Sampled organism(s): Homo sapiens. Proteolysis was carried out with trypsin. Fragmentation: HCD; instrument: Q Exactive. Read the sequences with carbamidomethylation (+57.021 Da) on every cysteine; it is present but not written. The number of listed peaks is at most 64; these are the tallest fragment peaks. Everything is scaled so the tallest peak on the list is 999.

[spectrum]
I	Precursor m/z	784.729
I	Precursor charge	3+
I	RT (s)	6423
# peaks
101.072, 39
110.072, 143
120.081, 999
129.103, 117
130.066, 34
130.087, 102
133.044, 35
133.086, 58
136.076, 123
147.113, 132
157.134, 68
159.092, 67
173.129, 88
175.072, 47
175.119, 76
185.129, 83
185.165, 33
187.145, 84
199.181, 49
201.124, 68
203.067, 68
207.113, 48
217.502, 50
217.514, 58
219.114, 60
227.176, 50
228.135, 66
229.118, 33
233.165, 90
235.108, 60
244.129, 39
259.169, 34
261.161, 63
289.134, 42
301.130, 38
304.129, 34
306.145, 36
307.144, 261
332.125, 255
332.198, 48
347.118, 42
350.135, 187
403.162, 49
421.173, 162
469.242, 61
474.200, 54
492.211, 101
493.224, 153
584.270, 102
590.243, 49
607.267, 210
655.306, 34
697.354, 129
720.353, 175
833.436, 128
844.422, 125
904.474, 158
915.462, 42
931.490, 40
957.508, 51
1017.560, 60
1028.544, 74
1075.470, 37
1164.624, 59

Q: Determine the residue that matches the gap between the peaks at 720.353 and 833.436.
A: The residue matching the gap of 113.083 is leucine or isoleucine (L/I), residue mass 113.084.

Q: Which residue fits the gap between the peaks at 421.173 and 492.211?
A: For a gap of 71.038, the match is alanine (A), with residue mass 71.037.

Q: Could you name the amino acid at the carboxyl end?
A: Lysine, i.e. K.

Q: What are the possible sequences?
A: DSFAAPEK(+114.04)DIFLALLNWCK
How sure: 0.99

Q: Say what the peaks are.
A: F immonium at 120.081, y(1)-H2O+ at 129.103, y(1)-NH3+ at 130.087, C(cam) immonium at 133.044, y(1)+ at 147.113, int. LA-CO at 157.134, W immonium at 159.092, a(2)+ at 175.072, int. LA at 185.129, int. LL-CO at 199.181, int. DI-CO at 201.124, b(2)+ at 203.067, int. SF-CO at 207.113, int. FA at 219.114, int. LL at 227.176, int. LN at 228.135, int. DI at 229.118, int. IF-CO at 233.165, int. SF at 235.108, int. IF at 261.161, y(2)-H2O+ at 289.134, int. NW at 301.130, int. SFA at 306.145, y(2)+ at 307.144, b(3)-H2O+ at 332.125, int. FLA at 332.198, int. WC at 347.118, b(3)+ at 350.135, b(4)-H2O+ at 403.162, b(4)+ at 421.173, int. PEK(+114.04) at 469.242, b(5)-H2O+ at 474.200, b(5)+ at 492.211, y(3)+ at 493.224, int. PEK(+114.04)D at 584.270, y(4)-NH3+ at 590.243, y(4)+ at 607.267, int. PEK(+114.04)DI at 697.354, y(5)+ at 720.353, y(6)+ at 833.436, int. PEK(+114.04)DIF at 844.422, y(7)+ at 904.474, y(15)-H2O++ at 957.508, y(8)+ at 1017.560, b(9)+ at 1075.470, y(9)+ at 1164.624

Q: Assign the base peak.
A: The m/z 120.081 peak is F immonium, meaning the immonium ion of phenylalanine.

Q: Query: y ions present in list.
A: y1, y2, y3, y4, y5, y6, y7, y8 and y9.

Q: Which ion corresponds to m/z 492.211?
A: Ion: b(5)+. m/z: 492.211. Corresponds to the first 5 residues (DSFAA), charge 1+.